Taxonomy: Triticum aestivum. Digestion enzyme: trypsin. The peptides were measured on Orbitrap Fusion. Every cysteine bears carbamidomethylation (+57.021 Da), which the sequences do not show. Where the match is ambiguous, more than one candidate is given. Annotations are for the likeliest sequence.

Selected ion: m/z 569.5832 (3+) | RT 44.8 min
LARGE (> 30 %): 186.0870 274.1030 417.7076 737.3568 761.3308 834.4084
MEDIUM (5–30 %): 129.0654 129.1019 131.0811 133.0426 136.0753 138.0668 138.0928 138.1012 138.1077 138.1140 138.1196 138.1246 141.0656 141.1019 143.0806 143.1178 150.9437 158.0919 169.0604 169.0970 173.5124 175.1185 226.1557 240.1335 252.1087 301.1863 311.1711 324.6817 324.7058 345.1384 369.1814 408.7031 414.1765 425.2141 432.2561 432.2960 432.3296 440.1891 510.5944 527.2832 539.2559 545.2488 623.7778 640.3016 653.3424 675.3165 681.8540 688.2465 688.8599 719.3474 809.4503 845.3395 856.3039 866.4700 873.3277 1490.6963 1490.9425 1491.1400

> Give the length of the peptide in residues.
Length: 14 residues.

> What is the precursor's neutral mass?
First m/z − 1.00728, then × 3: 1705.728 Da.

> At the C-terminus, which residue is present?
Residue: arginine (R).

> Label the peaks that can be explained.
ion	m/z
imm. C(cam)	133.0426
imm. Y	136.0753
a2	158.0919
b2-NH3	169.0604
y1	175.1185
b2	186.0870
int. HN	252.1087
y6^2	369.1814
y7-H2O^2	408.7031
int. FEH	414.1765
y7^2	417.7076
y3	425.2141
y4	539.2559
y5	640.3016
y6-H2O	719.3474
y6	737.3568
y12^2	761.3308
y7	834.4084
a7	845.3395
b7-NH3	856.3039
b7	873.3277

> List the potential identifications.
GQFEHNCPPTNYSR (prob. 99%)

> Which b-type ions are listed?
b2 and b7.

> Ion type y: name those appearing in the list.
y1, y3, y4, y5, y6, y7 and y12.